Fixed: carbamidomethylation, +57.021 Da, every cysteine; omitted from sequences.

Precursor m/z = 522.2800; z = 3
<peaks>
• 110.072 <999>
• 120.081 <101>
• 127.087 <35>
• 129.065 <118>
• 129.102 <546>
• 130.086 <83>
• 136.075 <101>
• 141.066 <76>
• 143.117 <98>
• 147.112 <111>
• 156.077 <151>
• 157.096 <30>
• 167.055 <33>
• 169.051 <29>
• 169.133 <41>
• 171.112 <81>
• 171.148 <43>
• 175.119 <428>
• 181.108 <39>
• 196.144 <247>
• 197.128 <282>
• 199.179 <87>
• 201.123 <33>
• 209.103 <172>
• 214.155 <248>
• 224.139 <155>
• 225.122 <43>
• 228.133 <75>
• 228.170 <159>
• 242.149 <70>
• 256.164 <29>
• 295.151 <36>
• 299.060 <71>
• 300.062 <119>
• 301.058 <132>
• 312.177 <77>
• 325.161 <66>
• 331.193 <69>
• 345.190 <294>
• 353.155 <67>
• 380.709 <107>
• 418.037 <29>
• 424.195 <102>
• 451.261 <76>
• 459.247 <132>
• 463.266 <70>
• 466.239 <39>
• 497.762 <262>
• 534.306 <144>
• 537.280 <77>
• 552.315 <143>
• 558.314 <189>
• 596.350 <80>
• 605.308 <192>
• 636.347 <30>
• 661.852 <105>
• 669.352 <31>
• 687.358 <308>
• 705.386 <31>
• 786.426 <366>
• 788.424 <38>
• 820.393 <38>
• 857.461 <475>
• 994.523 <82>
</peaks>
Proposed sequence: QLLGSAHAVEVFHR picked at isotope +1 (80%); or Q[Deamidated]LLGSAHAVEVFHR (10%)
The extra dalton could be deamidation or an isotope peak.
Taxon: Homo sapiens
Peaks accounted for, assuming the first: 110.072 immonium H, 120.081 immonium F, 143.117 int LG-CO, 171.112 int LG, 175.119 y1, 181.108 int AH-CO, 209.103 int AH, 214.155 a2, 224.139 b2-H2O, 225.122 b2-NH3, 242.149 b2, 295.151 y2-NH3, 312.177 y2, 345.190 b7-H2O 2+, 353.155 int GSAH, 380.709 b8-H2O 2+, 459.247 y3, 497.762 y8 2+, 552.315 b6-H2O, 558.314 y4, 605.308 y11 2+, 661.852 y12 2+, 669.352 y5-H2O, 687.358 y5, 786.426 y6, 857.461 y7, 994.523 y8

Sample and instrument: The sample material stems from Homo sapiens. Sample conditions: material: lung tissue; clinical group: adjacent non-tumor lung; method: label-free LC-MS/MS, Q Exactive, basic reversed-phase fractionation; fraction: bRPLC fraction 01. Digestion enzyme: trypsin. Fragmentation method: HCD.